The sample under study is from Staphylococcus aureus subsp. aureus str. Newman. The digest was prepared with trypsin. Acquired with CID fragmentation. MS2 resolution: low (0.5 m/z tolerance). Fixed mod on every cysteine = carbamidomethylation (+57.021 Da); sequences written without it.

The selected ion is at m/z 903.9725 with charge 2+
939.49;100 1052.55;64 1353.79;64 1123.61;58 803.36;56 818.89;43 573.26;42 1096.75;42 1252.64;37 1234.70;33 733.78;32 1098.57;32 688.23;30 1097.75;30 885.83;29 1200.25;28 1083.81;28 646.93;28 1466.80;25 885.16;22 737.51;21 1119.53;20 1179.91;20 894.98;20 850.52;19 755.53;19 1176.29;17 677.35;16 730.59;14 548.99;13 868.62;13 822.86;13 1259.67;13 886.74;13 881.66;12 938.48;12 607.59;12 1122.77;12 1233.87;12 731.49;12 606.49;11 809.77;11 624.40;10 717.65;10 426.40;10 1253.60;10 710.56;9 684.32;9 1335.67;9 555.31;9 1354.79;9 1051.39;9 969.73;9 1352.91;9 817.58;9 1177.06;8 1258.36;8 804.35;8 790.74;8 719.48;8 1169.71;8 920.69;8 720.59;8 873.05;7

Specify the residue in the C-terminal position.
R = arginine.

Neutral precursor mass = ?
The calculation (m/z − 1.00728) × 2 returns 1805.930 Da.

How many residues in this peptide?
Length: 16 residues.

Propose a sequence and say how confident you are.
- GLGLLTEAIK(+8.01)DDQMER(+10.01): 99%

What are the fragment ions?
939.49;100[y_7] 1052.55;64[y_8] 1353.79;64[y_11] 1123.61;58[y_9] 803.36;56[y_6] 818.89;43[y_14^2] 573.26;42[y_4] 1096.75;42[?] 1252.64;37[y_10] 1234.70;33[b_12] 733.78;32[y_12^2] 1098.57;32[?] 688.23;30[y_5] 1097.75;30[?] 885.83;29[?] 1200.25;28[?] 1083.81;28[?] 646.93;28[?] 1466.80;25[y_12] 885.16;22[?] 737.51;21[b_8-H2O] 1119.53;20[?] 1179.91;20[?] 894.98;20[p-H2O^2] 850.52;19[b_9-H2O] 755.53;19[b_8] 1176.29;17[?] 677.35;16[y_11^2] 730.59;14[?] 548.99;13[?] 868.62;13[b_9] 822.86;13[?] 1259.67;13[?] 886.74;13[?] 881.66;12[?] 938.48;12[?] 607.59;12[?] 1122.77;12[?] 1233.87;12[?] 731.49;12[?] 606.49;11[?] 809.77;11[?] 624.40;10[?] 717.65;10[?] 426.40;10[a_5] 1253.60;10[y_10+i] 710.56;9[?] 684.32;9[b_7] 1335.67;9[y_11-H2O] 555.31;9[b_6 or y_4-H2O] 1354.79;9[y_11+i] 1051.39;9[?] 969.73;9[?] 1352.91;9[?] 817.58;9[?] 1177.06;8[?] 1258.36;8[?] 804.35;8[y_6+i] 790.74;8[y_13^2] 719.48;8[?] 1169.71;8[?] 920.69;8[?] 720.59;8[?] 873.05;7[?]